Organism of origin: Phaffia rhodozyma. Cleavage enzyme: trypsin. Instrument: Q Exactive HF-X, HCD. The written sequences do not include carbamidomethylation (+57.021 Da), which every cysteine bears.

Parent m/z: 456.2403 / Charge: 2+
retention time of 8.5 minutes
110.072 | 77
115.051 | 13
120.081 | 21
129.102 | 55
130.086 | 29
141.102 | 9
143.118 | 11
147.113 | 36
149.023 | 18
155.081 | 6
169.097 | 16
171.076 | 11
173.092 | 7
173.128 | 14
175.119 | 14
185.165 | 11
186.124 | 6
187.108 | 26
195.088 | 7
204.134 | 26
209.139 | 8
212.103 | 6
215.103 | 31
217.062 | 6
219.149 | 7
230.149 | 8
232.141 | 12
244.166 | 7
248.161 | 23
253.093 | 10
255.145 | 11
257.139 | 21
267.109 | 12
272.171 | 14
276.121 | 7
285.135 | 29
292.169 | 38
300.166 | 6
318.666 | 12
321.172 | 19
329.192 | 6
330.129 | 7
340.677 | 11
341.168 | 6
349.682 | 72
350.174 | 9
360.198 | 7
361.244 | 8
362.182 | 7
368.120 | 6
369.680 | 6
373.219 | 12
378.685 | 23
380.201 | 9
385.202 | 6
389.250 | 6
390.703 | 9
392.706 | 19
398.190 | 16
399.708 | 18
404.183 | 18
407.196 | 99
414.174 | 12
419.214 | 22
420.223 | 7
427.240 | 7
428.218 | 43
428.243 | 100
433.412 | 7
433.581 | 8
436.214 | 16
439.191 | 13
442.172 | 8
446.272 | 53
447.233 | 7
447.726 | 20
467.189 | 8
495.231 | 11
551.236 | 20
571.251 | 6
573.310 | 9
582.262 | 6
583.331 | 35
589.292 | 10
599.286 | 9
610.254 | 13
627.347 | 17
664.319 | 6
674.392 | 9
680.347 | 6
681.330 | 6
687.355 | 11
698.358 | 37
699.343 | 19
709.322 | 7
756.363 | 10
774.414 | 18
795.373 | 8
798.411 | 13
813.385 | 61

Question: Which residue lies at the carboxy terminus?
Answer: That is lysine (K).

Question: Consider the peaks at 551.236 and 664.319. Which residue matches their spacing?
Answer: Peak-to-peak difference 113.083; matches leucine or isoleucine (L/I), residue mass 113.084.

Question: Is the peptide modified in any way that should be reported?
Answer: Modifications to report: none.

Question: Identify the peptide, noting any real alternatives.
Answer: HFHEITK
Est. probability: 0.98
Alternative assignments: none in contention

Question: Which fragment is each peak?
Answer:
- 110.072: imm H
- 120.081: imm F
- 129.102: y1-H2O
- 130.086: y1-NH3
- 147.113: y1
- 230.149: y2-H2O
- 248.161: y2
- 257.139: a2
- 276.121: b4++
- 285.135: b2
- 361.244: y3
- 404.183: b3-H2O
- 414.174: int(FHE)
- 447.233: prec-H2O++
- 447.726: prec-NH3++
- 551.236: b4
- 627.347: y5
- 664.319: b5
- 774.414: y6